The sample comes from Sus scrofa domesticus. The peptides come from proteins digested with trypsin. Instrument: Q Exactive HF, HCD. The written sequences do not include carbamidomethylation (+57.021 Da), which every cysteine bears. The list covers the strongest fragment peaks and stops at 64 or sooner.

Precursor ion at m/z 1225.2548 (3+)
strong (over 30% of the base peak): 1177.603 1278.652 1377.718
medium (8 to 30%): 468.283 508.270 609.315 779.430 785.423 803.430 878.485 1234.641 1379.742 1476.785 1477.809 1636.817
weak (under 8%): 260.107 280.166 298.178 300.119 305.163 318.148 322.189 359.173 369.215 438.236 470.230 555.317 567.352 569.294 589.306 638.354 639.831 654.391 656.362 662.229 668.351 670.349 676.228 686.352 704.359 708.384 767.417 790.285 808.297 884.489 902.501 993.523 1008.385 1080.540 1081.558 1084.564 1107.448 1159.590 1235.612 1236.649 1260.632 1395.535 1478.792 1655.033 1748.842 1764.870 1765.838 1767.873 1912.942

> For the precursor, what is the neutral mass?
Mass (neutral) 3672.743 Da, computed as (m/z − 1.00728) × 3.

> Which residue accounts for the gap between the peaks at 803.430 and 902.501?
Observed difference: 99.071. Matching residue: valine (V). Residue mass: 99.068.

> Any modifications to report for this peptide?
The answer is no.

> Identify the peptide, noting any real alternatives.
{"FTSPLSAVVAEEGCEANFQCVVTPSDVAVTWFR": 0.99}

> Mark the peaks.
1177.603 [y10]; 1278.652 [y11]; 1377.718 [y12]; 609.315 [y4]; 878.485 [y7]; 1636.817 [y14]; 1476.785 [y13]; 779.430 [y6]; 803.430 [b8]; 508.270 [y3]; 785.423 [b8-H2O]; 468.283 [int PLSAV]; 708.384 [y5]; 884.489 [b9-H2O]; 902.501 [b9]; 567.352 [int PLSAVV]; 369.215 [int PLSA]; 300.119 [int PSD]; 322.189 [y2]; 686.352 [b7-H2O]; 298.178 [int SPL]; 1260.632 [y11-H2O]; 260.107 [int CV]; 1080.540 [y9]; 993.523 [y8]; 280.166 [int SPL-H2O]; 704.359 [b7]; 1764.870 [y15]; 569.294 [int PSDVAV]; 1084.564 [b11-H2O]; 589.306 [y10²⁺]; 305.163 [y4²⁺]; 359.173 [int CVV]; 318.148 [b3-H2O]; 639.831 [y11²⁺]; 1159.590 [y10-H2O]

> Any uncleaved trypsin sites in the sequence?
No missed cleavages.

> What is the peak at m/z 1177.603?
m/z 1177.603: y10, the last 10 residues (PSDVAVTWFR), charge 1+.

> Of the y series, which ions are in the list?
y2, y3, y4, y5, y6, y7, y8, y9, y10, y11, y12, y13, y14 and y15.

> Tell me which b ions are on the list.
b7, b8 and b9.